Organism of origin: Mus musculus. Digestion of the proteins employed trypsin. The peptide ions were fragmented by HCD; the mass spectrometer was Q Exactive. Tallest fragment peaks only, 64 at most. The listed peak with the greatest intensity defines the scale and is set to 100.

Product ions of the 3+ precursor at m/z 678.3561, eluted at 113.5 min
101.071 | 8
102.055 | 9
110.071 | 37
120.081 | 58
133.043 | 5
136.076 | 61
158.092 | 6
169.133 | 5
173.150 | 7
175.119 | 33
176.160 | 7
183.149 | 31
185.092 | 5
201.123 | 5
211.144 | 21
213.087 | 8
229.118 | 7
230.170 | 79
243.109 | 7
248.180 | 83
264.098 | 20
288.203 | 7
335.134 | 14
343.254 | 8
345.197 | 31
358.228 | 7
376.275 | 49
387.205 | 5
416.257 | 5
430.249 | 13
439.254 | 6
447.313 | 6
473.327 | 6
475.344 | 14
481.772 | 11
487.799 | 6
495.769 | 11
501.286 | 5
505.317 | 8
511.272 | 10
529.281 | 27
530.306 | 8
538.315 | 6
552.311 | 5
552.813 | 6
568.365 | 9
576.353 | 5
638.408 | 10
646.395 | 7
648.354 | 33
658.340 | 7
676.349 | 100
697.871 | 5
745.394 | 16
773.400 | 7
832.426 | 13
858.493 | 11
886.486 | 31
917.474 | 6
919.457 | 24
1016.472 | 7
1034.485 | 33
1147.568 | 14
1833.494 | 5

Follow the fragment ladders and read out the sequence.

The precursor appears at m/z 678.3561 with charge 3+; its neutral mass is 2032.046 Da.

y ions in order from the C-terminus, measured from water plus a proton (19.018):
y1 175.119: +156.101 = R
y2 288.203: +113.084 = L/I
y3 416.257: +128.054 = Q
y4 530.306: +114.049 = N
y6 745.394: +215.088 = a gap (could be N + T, or Q + S, in either order)
y7 832.426: +87.032 = S
y8 919.457: +87.031 = S
y9 1034.485: +115.028 = D
y10 1147.568: +113.083 = L/I
From the final y ion to the full peptide (MH+): 885.49 = a gap (residues unknown)

The b ions, taken from the N-terminus, build up from a proton (1.007):
b1 345.197: +344.190 = D with the terminal +229.16
b3 529.281: +184.084 = a gap (could be P + S, in either order)
b4 676.349: +147.068 = F
b5 773.400: +97.051 = P
b6 886.486: +113.086 = L/I

What the steps support is [TMT6plex]-D<184.084>FPLLDSS<215.088>NQLR; they leave the rest open. I and L are not distinguished.

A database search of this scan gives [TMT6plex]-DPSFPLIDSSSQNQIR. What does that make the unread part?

Gap 184.084 -> PS (184.085)
Gap 215.088 -> SQ (215.091)
The peptide's calculated mass is 2032.043 Da.

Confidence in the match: 99%
Peak annotations: 101.071 -> Imm-Q, 120.081 -> Imm-F, 158.092 -> y1-NH3, 175.119 -> y1, 230.170 -> whole tag, 288.203 -> y2, 345.197 -> b1, 416.257 -> y3, 439.254 -> internal PLID, 501.286 -> a3, 511.272 -> b3-H2O, 529.281 -> b3, 530.306 -> y4, 648.354 -> a4, 658.340 -> b4-H2O, 676.349 -> b4, 745.394 -> y6, 773.400 -> b5, 832.426 -> y7, 858.493 -> a6, 886.486 -> b6, 919.457 -> y8, 1016.472 -> y9-H2O, 1034.485 -> y9, 1147.568 -> y10